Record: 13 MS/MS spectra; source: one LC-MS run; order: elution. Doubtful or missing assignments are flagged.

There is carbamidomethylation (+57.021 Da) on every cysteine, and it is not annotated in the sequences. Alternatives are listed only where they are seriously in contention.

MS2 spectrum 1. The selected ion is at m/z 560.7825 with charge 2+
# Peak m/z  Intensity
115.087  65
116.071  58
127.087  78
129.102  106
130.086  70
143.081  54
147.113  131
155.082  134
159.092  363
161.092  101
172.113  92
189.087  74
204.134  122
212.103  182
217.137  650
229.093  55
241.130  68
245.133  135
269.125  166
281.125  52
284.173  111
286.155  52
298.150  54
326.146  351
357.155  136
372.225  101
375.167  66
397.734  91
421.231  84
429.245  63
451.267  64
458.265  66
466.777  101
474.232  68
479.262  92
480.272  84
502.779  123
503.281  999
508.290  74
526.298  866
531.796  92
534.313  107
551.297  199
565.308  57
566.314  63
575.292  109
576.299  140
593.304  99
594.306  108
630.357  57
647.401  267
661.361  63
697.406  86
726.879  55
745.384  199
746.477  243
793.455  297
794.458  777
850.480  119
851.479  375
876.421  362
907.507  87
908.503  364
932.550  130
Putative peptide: MIMN(deam)NIQQK (55%)
Identified fragments:
147.11: y1
630.36: y5
745.38: y6
876.42: y7
245.13: b2
129.10: y1-H2O
130.09: y1-NH3
217.14: a2

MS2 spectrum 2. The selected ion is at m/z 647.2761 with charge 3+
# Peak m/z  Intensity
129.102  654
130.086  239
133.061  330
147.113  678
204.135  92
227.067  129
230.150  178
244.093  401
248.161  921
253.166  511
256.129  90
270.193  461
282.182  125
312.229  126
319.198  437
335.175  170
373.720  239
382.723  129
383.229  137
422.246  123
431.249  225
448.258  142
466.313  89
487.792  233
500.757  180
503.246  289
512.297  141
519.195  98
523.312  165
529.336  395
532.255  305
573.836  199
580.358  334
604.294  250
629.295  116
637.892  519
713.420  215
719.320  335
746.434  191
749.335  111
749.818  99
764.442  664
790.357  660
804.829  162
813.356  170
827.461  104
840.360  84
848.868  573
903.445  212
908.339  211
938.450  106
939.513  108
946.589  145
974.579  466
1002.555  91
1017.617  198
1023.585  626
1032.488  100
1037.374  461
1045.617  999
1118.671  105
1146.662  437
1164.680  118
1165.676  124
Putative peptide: DQAQEDAQEIADTPSGDK plus a sodium ion in place of a proton (+21.982 Da), site not determined (90%)
Source protein: Annexin (Anxa6, F8WIT2)
Protein's organism: Mus musculus
Identified fragments:
147.11: y1
503.25: y5
604.29: y6
719.32: y7
790.36: y8
903.45: y9
1032.49: y10
813.36: y15(2+)
848.87: y16(2+)
244.09: b2
908.34: b8
1037.37: b9
129.10: y1-H2O
130.09: y1-NH3
804.83: y15-NH3(2+)
840.36: y16-NH3(2+)
227.07: b2-NH3

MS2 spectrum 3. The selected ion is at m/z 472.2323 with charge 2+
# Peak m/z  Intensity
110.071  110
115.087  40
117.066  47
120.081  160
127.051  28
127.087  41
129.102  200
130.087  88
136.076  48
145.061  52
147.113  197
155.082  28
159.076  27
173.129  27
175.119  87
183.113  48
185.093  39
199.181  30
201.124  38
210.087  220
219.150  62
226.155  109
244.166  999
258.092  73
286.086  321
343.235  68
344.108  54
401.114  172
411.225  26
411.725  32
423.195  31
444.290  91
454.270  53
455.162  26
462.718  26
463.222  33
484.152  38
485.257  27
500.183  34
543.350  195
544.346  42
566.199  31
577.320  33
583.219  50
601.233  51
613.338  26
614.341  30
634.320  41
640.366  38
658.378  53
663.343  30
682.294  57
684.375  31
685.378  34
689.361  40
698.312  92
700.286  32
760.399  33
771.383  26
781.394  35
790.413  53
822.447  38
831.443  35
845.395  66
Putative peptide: GD(-h2o)MDVTVPK (85%)
Formula: C40H66N10O14S
Explained intensity: 57%
Backbone bonds with an ion: 6 of 8
Source protein: AHNAK nucleoprotein (Ahnak, E9Q616)
Protein's organism: Mus musculus
Order not fixed by the main ion series: G1-M3
Identified fragments:
147.11: y1
244.17: y2
343.24: y3
543.35: y5
658.38: y6
286.09: b3
401.11: b4
500.18: b5
601.23: b6
129.10: y1-H2O
130.09: y1-NH3
226.16: y2-H2O
640.37: y6-H2O
583.22: b6-H2O
682.29: b7-H2O
127.05: a2
258.09: a3
463.22: precursor-H2O(2+)
173.13: internal-VT-CO
183.11: internal-VT-H2O
201.12: internal-VT

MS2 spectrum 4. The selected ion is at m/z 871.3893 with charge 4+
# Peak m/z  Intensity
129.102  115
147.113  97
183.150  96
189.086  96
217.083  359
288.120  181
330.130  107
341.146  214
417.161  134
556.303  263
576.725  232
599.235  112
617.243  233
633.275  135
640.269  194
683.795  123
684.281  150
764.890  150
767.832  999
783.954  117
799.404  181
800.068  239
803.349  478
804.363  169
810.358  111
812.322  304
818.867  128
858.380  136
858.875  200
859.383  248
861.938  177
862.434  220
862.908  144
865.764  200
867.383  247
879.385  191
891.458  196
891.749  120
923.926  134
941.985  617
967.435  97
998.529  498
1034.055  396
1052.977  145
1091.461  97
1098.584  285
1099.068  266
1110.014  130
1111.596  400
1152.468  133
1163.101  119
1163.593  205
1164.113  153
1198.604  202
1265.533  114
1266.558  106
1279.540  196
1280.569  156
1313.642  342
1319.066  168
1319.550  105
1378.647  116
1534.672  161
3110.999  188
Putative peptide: AN(deam)GHSTDQPQDLLGNSLQAPASPSSSTSSHCSSR (90%)
Formula: C138H220N46O58S
Explained intensity: 36%
Backbone bonds with an ion: 11 of 33
Source protein: PALM2-AKAP2 fusion protein (Pakap, O54931)
Protein's organism: Mus musculus
Order not fixed by the main ion series: A1-Q8, P9-D11, G14-N15, P20-A21, P23-R34
Identified fragments:
1279.54: y12
640.27: y12(2+)
683.80: y13(2+)
1534.67: y15
767.83: y15(2+)
803.35: y16(2+)
867.38: y17(2+)
923.93: y18(2+)
967.44: y19(2+)
1052.98: y21(2+)
812.32: b8
1152.47: b11
576.73: b11(2+)
1265.53: b12
633.28: b12(2+)
1378.65: b13
818.87: b16(2+)
858.38: y17-H2O(2+)
858.88: y17-NH3(2+)
810.36: b16-NH3(2+)
341.15: internal-DQP
859.38: y17-NH3(2+) isotope

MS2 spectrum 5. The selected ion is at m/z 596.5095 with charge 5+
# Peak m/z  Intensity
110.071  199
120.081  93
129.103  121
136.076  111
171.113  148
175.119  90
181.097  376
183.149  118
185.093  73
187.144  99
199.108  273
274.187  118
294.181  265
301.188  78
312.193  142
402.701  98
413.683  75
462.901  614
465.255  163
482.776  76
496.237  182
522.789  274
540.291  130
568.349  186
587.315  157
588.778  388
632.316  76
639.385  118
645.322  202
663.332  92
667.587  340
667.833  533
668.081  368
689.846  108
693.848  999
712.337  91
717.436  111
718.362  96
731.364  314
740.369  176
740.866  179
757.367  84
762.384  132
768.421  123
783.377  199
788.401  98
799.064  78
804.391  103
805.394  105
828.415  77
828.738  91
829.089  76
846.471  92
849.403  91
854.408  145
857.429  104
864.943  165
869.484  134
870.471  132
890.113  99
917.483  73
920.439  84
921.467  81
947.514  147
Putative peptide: PTLPSAQMSSHLGATLPIGQHAAGDHEVR (90%)
Formula: C127H204N40O41S
Explained intensity: 54%
Backbone bonds with an ion: 18 of 28
Source protein: SHC-transforming protein 1 (Shc1, P98083)
Protein's organism: Mus musculus
Order not fixed by the main ion series: P1-T2, A6-M8, S9-L12, G13-A14, G19-Q20, G24-D25, H26-E27
Identified fragments:
175.12: y1
274.19: y2
540.29: y4
712.34: y6
783.38: y7
854.41: y8
496.24: y9(2+)
588.78: y11(2+)
645.32: y12(2+)
693.85: y13(2+)
462.90: y13(3+)
864.94: y17(2+)
718.36: y21(3+)
828.42: y24(3+)
857.43: y25(3+)
199.11: b2
312.19: b3
689.85: b14(2+)
740.37: b15(2+)
181.10: b2-H2O
294.18: b3-H2O
731.36: b15-H2O(2+)
788.40: b16-NH3(2+)
171.11: a2
185.09: internal-PS
110.07: H immonium
740.87: b15(2+) isotope

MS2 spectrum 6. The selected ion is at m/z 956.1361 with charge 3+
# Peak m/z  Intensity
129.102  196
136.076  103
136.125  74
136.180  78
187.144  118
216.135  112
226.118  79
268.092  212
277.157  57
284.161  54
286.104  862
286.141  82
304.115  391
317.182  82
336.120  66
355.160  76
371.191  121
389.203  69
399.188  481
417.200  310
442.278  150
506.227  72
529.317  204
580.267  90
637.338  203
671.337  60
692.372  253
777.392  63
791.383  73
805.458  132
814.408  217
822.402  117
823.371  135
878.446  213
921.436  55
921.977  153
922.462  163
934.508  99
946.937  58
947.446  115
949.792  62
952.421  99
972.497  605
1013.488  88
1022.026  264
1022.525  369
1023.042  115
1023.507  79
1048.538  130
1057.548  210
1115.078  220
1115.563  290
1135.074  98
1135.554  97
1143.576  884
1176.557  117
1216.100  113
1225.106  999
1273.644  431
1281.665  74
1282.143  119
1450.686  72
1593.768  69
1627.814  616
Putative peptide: DSTIYGDAVTSKPQEPQNELYSPLGR selected as M+1 (99%)
Formula: C124H193N33O45
Explained intensity: 77%
Backbone bonds with an ion: 17 of 25
Source protein: Immunoglobulin-like and fibronectin type III domain-containing protein 1 (Igfn1, Q3KNY0)
Protein's organism: Mus musculus
Order not fixed by the main ion series: D1-T3, P13-E15, P16-Q17, P23-R26
Identified fragments:
442.28: y4
529.32: y5
692.37: y6
805.46: y7
934.51: y8
1048.54: y9
1273.64: y11
637.34: y11(2+)
1627.81: y14
814.41: y14(2+)
878.45: y15(2+)
921.98: y16(2+)
972.50: y17(2+)
1022.03: y18(2+)
1057.55: y19(2+)
1115.08: y20(2+)
1143.58: y21(2+)
1225.11: y22(2+)
1281.67: y23(2+)
304.12: b3
417.20: b4
580.27: b5
1135.07: y21-NH3(2+)
1216.10: y22-H2O(2+)
286.10: b3-H2O
399.19: b4-H2O
389.20: a4
949.79: precursor-H2O(3+)
216.14: internal-SK
226.12: internal-PQ
277.16: internal-IY
286.14: internal-DAV
317.18: internal-TSK
336.12: internal-YGD
355.16: internal-PQE
136.08: Y immonium
1022.53: y18(2+) isotope

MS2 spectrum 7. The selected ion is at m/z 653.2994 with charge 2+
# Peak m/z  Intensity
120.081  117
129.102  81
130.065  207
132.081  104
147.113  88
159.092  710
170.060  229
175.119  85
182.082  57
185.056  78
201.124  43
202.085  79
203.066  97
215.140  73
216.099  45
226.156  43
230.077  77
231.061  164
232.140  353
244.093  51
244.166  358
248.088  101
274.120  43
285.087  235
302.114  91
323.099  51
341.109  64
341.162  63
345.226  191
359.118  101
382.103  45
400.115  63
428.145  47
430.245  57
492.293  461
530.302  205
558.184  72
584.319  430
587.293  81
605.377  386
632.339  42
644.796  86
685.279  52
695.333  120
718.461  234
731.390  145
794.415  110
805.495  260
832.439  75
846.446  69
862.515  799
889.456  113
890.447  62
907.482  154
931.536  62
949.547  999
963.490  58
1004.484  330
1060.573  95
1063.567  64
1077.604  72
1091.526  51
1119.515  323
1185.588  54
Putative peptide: WDN(deam)GTFPGWPK (99%)
Formula: C63H80N14O17
Explained intensity: 31%
Backbone bonds with an ion: 9 of 10
Source protein: Splicing factor 3A subunit 3 (Sf3a3, Q9D554)
Protein's organism: Mus musculus
Order not fixed by the main ion series: P7-G8
Identified fragments:
147.11: y1
244.17: y2
430.25: y3
584.32: y5
731.39: y6
832.44: y7
889.46: y8
1004.48: y9
1119.52: y10
302.11: b2
129.10: y1-H2O
226.16: y2-H2O
400.12: b3-NH3
558.18: b5-NH3
274.12: a2
341.16: internal-PGW
120.08: F immonium
159.09: W immonium

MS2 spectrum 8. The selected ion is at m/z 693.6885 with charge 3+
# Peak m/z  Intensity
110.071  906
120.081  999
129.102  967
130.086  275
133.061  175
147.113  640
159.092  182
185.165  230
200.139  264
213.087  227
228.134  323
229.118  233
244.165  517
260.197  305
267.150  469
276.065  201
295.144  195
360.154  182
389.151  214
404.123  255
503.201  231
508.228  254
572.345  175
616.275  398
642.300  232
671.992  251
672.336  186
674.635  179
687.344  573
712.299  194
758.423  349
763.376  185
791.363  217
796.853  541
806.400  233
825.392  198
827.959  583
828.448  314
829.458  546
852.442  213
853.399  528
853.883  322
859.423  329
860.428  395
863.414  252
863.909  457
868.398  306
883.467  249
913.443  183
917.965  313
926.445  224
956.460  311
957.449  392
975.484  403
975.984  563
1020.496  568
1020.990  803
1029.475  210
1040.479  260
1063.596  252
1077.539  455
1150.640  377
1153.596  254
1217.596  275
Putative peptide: KDMTDISHSYEDLGLLLK selected as M+1 (99%)
Formula: C91H148N22O31S
Explained intensity: 33%
Backbone bonds with an ion: 10 of 17
Source protein: Dystonin (Dst, Q91ZU6)
Protein's organism: Mus musculus
Order not fixed by the main ion series: T4-S7, Y10-G14
Identified fragments:
147.11: y1
260.20: y2
1063.60: y9
1150.64: y10
852.44: y15(2+)
917.97: y16(2+)
975.48: y17(2+)
791.36: b7
508.23: b9(2+)
796.85: b14(2+)
853.40: b15(2+)
129.10: y1-H2O
130.09: y1-NH3
687.34: precursor-H2O(3+)
110.07: H immonium
975.98: y17(2+) isotope

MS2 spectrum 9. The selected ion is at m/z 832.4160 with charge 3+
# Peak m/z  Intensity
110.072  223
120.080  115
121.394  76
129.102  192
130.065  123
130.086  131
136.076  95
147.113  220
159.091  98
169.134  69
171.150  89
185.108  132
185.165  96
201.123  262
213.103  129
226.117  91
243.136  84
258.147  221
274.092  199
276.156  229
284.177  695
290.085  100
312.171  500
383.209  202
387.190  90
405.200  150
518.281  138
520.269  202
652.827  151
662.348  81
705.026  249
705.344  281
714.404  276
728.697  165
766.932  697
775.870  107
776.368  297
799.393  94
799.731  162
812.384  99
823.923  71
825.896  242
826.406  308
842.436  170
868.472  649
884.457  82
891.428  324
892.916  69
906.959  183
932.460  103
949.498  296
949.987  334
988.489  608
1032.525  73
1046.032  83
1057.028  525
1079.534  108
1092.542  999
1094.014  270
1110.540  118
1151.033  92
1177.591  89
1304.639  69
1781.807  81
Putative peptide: (+26)-VWAHYEERPVEEVMPVLEEK (75%)
Identified fragments:
147.11: y1
276.16: y2
405.20: y3
518.28: y4
714.40: y6
842.44: y14(2+)
906.96: y15(2+)
988.49: y16(2+)
1057.03: y17(2+)
1092.54: y18(2+)
728.70: y18(3+)
312.17: b2
383.21: b3
520.27: b4
812.38: b6
776.37: b12(2+)
825.90: b13(2+)
891.43: b14(2+)
1046.03: b17(2+)
1110.54: b18(2+)
129.10: y1-H2O
130.09: y1-NH3
258.15: y2-H2O
387.19: y3-H2O
284.18: a2
826.41: precursor-H2O(3+)
243.14: internal-LE
110.07: H immonium
136.08: Y immonium
159.09: W immonium

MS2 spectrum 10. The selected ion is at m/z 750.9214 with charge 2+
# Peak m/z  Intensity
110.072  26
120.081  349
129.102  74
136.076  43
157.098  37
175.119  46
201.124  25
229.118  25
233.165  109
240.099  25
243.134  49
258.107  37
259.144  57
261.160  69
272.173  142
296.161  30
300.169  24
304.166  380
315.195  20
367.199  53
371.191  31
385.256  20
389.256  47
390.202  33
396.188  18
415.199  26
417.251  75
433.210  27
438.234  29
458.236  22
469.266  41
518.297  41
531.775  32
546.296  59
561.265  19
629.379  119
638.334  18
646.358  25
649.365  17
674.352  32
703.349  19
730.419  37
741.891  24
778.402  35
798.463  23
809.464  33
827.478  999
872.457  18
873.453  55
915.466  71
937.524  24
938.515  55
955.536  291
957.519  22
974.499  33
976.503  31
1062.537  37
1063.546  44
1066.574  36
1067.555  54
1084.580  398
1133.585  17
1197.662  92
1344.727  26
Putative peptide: GVFIEQPTPFLPR (90%)
Formula: C72H109N17O18
Explained intensity: 82%
Backbone bonds with an ion: 10 of 12
Source protein: Procollagen-lysine,2-oxoglutarate 5-dioxygenase 2 (Plod2, Q9R0B9)
Protein's organism: Mus musculus
Order not fixed by the main ion series: G1-V2, P9-F10
Identified fragments:
175.12: y1
272.17: y2
385.26: y3
629.38: y5
730.42: y6
827.48: y7
955.54: y8
1084.58: y9
1197.66: y10
1344.73: y11
157.10: b2
304.17: b3
417.25: b4
546.30: b5
674.35: b6
872.46: b8
809.46: y7-H2O
937.52: y8-H2O
938.52: y8-NH3
469.27: y8-H2O(2+)
1066.57: y9-H2O
1067.56: y9-NH3
129.10: a2
389.26: a4
518.30: a5
646.36: a6
233.17: internal-FI-CO
240.10: internal-EQ-H2O
243.13: internal-IE
258.11: internal-EQ
261.16: internal-FI
296.16: internal-PTP
371.19: internal-IEQ
390.20: internal-FIE
120.08: F immonium

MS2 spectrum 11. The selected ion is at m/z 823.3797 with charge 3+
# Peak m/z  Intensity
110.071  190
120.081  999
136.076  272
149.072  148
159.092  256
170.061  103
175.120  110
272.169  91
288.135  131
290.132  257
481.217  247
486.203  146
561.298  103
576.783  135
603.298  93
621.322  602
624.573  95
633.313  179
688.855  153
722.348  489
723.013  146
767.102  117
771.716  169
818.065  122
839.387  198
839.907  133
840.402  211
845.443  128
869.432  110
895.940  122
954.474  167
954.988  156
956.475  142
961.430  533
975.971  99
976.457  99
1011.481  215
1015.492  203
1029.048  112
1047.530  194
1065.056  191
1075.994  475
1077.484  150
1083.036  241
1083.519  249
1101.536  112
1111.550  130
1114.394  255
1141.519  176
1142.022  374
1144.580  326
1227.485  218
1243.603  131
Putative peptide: WMEACLGEDLPPTTELEEGLR with a sodium ion in place of a proton (+21.982 Da); the site is not settled (90%)
Identified fragments:
175.12: y1
603.30: y5
845.44: y7
1047.53: y9
1144.58: y10
621.32: y11(2+)
839.39: y15(2+)
895.94: y16(2+)
975.97: y17(2+)
1011.48: y18(2+)
1075.99: y19(2+)
1141.52: y20(2+)
1114.39: b9
1227.49: b10
290.13: a2
159.09: W immonium
1142.02: y20(2+) isotope

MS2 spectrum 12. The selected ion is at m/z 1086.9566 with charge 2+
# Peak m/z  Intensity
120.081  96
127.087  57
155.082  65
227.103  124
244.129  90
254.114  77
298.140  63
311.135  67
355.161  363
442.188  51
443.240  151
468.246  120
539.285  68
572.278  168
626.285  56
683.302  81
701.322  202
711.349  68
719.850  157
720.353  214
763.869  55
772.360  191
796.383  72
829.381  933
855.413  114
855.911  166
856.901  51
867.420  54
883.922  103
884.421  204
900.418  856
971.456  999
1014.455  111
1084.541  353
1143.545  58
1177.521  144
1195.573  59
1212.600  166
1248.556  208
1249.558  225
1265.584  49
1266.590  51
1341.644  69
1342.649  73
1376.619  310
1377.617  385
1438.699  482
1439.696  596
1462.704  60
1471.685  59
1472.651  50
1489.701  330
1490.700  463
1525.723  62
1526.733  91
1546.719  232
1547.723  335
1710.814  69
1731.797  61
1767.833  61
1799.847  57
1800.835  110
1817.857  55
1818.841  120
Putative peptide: KCKACVQGECGVCHYCR selected as M+1 (45%)
Identified fragments:
1377.62: b12

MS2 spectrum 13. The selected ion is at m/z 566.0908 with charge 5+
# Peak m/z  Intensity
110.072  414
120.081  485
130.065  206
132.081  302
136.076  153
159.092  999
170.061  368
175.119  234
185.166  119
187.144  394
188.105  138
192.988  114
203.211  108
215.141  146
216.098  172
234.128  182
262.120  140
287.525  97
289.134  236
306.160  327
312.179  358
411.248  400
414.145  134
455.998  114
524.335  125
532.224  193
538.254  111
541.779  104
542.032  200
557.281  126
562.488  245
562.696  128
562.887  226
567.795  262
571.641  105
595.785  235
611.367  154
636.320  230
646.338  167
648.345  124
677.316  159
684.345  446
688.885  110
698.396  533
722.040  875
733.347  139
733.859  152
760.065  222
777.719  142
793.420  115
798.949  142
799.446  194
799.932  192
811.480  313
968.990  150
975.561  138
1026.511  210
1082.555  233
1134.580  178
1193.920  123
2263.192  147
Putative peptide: WFNTILDDSHLLVHCYLSSLVHR selected as M+1 (95%)
Formula: C129H193N35O35S
Explained intensity: 61%
Backbone bonds with an ion: 13 of 22
Source protein: RNA helicase aquarius (Aqr, Q8CFQ3)
Protein's organism: Mus musculus
Order not fixed by the main ion series: W1-N3, T4-I5, D7-H10, L11-V13, C15-Y16
Identified fragments:
175.12: y1
312.18: y2
411.25: y3
524.34: y4
611.37: y5
698.40: y6
811.48: y7
1134.58: y9
567.80: y9(2+)
636.32: y10(2+)
798.95: y13(2+)
684.35: y17(3+)
1082.56: y18(2+)
722.04: y18(3+)
793.42: y20(3+)
532.22: b4-NH3
306.16: a2
562.49: precursor-NH3(5+)
187.14: internal-TI-CO
188.11: internal-NT-CO
215.14: internal-TI
216.10: internal-NT
262.12: internal-FN
110.07: H immonium
120.08: F immonium
136.08: Y immonium
159.09: W immonium
799.45: y13(2+) isotope

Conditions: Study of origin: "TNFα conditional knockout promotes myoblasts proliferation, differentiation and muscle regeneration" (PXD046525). The specimen is from Mus musculus. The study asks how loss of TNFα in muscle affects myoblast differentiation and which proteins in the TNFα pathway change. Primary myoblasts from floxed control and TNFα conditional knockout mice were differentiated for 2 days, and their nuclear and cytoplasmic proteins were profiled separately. Conditions of this sample: material: primary myoblasts; genotype: floxed control (Tnf flox); time: 2 days differentiation; extract: nuclear protein fraction. Protein digestion was performed with trypsin. The peptide ions were fragmented by HCD; the mass spectrometer was Orbitrap Exploris 480.